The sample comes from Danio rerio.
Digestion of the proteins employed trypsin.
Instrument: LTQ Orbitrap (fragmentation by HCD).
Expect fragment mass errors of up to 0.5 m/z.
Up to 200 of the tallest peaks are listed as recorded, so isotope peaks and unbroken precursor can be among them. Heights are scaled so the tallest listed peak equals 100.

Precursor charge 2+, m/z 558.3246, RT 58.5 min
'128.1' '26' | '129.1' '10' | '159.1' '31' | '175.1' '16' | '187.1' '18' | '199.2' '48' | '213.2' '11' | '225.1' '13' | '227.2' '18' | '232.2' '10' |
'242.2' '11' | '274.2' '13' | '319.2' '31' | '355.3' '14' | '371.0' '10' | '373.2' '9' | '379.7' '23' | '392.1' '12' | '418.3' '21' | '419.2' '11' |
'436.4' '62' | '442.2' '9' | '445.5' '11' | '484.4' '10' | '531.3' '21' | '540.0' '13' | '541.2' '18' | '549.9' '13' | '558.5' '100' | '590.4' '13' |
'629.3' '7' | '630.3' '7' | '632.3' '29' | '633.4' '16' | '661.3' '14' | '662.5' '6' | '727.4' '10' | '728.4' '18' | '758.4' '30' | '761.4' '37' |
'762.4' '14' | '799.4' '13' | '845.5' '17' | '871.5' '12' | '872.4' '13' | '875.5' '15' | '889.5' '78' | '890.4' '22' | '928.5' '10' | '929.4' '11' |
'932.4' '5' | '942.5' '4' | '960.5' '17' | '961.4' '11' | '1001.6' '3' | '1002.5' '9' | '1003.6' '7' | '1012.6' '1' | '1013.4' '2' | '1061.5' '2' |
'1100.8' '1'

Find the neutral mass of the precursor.
By the relation M = (m/z − 1.00728) × 2, M is 1114.635 Da.

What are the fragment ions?
175.1 -> y1, 232.2 -> y2, 319.2 -> y3, 418.3 -> y4, 531.3 -> y5, 632.3 -> y6, 761.4 -> y7, 889.5 -> y8, 445.5 -> y8++, 1002.5 -> y9, 227.2 -> b2, 355.3 -> b3, 484.4 -> b4, 872.4 -> y8-NH3, 436.4 -> y8-H2O++, 199.2 -> a2, 633.4 -> y6 M+1, 762.4 -> y7 M+1, 890.4 -> y8 M+1, 1003.6 -> y9 M+1

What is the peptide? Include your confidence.
LLQETLVSGR - 99%

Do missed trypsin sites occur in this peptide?
No, none.